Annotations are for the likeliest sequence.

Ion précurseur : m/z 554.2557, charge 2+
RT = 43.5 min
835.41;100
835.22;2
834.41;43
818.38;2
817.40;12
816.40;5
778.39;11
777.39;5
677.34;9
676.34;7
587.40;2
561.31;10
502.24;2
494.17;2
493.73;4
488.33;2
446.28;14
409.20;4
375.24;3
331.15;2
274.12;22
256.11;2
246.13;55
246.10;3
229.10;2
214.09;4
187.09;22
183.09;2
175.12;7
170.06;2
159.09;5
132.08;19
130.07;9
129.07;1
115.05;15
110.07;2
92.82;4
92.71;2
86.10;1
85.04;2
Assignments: 86.10 is imm. L/I, 159.09 is imm. W, 175.12 is y1, 246.13 is a2, 256.11 is b2-H2O, 274.12 is b2, 331.15 is b3, 375.24 is y3, 446.28 is y4, 561.31 is y5, 676.34 is y6, 777.39 is y7, 816.40 is y8-H2O, 834.41 is y8
Proposed sequence: SWGTDDASLR
Match confidence: firm
Molecular formula: C46H70N14O18; Calculated monoisotopic mass: 1106.4993 Da; Mass error: -2.2 ppm; Neutral mass: 1106.497 Da; Peptide ends: one end was not made by the enzyme

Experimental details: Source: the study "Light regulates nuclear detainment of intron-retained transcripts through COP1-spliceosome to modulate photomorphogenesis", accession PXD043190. The sample comes from Arabidopsis thaliana. Recorded for this sample: genotype: DCS2 overexpression (YFP tag); treatment: immunoprecipitation bait DCS2 (YFP tag). Proteins were digested with trypsin. The instrument in this experiment was Orbitrap Fusion; ions were fragmented by HCD.